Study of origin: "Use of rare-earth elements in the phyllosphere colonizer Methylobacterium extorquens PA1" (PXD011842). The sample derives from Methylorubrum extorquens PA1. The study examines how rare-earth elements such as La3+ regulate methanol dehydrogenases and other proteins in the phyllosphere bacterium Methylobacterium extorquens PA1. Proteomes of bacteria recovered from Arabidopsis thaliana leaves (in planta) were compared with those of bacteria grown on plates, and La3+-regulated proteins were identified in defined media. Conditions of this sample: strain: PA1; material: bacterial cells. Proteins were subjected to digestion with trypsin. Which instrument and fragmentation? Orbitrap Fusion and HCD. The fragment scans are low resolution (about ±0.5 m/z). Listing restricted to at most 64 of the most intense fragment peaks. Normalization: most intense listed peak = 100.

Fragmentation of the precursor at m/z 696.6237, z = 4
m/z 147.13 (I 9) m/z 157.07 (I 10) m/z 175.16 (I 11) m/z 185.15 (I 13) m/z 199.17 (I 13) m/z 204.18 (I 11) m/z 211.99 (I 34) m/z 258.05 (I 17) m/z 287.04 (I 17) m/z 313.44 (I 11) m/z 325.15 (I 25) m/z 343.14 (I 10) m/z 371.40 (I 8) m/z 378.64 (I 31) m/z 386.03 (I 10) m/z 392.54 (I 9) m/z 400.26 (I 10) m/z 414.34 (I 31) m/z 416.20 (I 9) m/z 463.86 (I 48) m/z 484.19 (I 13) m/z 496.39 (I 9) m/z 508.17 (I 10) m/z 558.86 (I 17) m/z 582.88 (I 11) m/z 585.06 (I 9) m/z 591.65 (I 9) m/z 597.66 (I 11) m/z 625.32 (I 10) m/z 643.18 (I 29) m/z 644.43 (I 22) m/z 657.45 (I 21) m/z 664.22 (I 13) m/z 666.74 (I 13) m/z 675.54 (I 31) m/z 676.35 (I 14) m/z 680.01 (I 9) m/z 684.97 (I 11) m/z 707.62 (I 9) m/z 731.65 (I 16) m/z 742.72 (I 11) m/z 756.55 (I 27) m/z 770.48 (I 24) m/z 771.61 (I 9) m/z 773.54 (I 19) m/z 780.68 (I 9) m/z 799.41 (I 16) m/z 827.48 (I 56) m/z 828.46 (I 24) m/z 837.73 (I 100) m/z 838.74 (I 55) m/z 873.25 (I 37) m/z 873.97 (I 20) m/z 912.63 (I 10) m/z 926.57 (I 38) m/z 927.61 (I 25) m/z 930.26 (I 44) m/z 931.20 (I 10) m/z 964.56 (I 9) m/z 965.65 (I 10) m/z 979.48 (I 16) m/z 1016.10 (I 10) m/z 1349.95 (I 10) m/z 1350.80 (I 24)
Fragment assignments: y1+ +K = 147.13 | y8+ = 964.56 | y11+ +PC(cam)K = 1349.95 | y11++ = 675.54 | y14++ +PNL = 837.73 | y14+++ = 558.86 | y15++ +A = 873.25 | y17++ +VI = 979.48 | b6+ = 643.18 | b7+ +L = 756.55 | b7++ = 378.64 | b8+ +A = 827.48 | b8++ = 414.34 | b9+ +V = 926.57 | b9++ = 463.86 | b19++ = 1016.10 | b6-H2O+ = 625.32 | b8+ iso1 = 828.46 | b9+ iso1 = 927.61
Assignment: HGFTSLLAVIAPNLPC(cam)KPNTLMFNK
Reliability: 99%
Mods: carbamidomethylation on C16
Formula: C127H203N33O33S2
Theoretical neutral mass: 2782.4662 Da
Precursor error: -0.2 ppm
Share of listed intensity explained: 45%
Bond coverage: 10 of 24
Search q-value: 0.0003
From protein: 5,6,7,8-tetrahydromethanopterin hydro-lyase (Mchl_2169, B7KXE2)
Residues: 47-71
Protein's organism: Methylorubrum extorquens
Precursor neutral mass: 2782.466 Da
Order not fixed by the main ion series: H1-L6, P12-L14, P15-K17, P18-N19, T20-N24